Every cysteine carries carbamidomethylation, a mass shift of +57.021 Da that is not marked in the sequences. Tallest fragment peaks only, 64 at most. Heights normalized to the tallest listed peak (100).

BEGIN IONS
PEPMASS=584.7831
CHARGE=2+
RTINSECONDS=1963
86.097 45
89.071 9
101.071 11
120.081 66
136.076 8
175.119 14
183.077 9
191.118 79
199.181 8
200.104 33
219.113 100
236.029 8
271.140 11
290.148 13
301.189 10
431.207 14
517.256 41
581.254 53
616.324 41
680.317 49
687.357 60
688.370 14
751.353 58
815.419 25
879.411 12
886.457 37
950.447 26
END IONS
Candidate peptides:
- AFAQAVGM[+15.9949]MAR (weak)
- AFAQAVGMM[+15.9949]AR (weak)
Neutral mass: 1167.552 Da
Fragment assignments (first sequence): immonium Q 101.071 | immonium F 120.081 | y1 175.119 | a2 191.118 | internal AQ 200.104 | b2 219.113 | internal AQA 271.140 | b3 290.148 | y5 581.254 | y6 680.317 | y7-CH4SO 687.357 | y7 751.353 | y8-CH4SO 815.419 | y8 879.411 | y9 950.447

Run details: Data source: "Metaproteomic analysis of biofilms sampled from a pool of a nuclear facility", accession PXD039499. Sample conditions: organism: biofilm bacterial community (Sphingomonas, Caulobacter, Acidovorax); material: biofilm scraped from pool wall; setting: storage pool for radioactive materials in a nuclear facility. Digestion: trypsin. MS/MS acquired on Q Exactive HF.